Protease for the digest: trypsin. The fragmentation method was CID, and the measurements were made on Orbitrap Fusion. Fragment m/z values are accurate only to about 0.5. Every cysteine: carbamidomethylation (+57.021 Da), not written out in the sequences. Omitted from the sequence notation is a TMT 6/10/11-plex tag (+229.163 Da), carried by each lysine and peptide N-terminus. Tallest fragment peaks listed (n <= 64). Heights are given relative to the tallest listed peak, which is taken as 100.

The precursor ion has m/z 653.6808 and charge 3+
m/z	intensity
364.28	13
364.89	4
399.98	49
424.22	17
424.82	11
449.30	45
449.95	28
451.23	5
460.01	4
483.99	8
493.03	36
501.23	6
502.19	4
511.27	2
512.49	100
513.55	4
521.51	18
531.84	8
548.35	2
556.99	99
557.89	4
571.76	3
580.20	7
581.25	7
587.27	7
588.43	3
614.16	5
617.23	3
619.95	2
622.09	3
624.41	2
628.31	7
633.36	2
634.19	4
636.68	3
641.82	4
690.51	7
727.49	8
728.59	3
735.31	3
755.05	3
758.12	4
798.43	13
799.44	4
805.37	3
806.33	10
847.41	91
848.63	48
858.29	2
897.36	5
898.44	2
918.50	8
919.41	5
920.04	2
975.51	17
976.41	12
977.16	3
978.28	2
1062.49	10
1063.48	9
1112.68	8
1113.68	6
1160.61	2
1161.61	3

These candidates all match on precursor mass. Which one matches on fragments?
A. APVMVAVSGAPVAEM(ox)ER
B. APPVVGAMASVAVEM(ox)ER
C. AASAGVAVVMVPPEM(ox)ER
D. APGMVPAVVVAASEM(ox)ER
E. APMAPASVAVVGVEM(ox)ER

APVMVAVSGAPVAEM(ox)ER, option A.

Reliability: 99%
Peak labels:
ion	m/z
b5^2	364.28
b6^2	399.98
y7^2	424.22
b7^2	449.30
y3	451.23
b8-H2O^2	483.99
b8^2	493.03
b9-H2O^2	512.49
b9^2	521.51
y10^2	531.84
b10^2	556.99
y4	580.20
y5-H2O	633.36
b13^2	690.51
b5	727.49
b5+i	728.59
b14^2	755.05
b6	798.43
b6+i	799.44
y7	847.41
y8	918.50
y8+i	919.41
y9	975.51
y9+i	976.41
y10	1062.49
y10+i	1063.48
b10	1112.68
b10+i	1113.68
y11	1161.61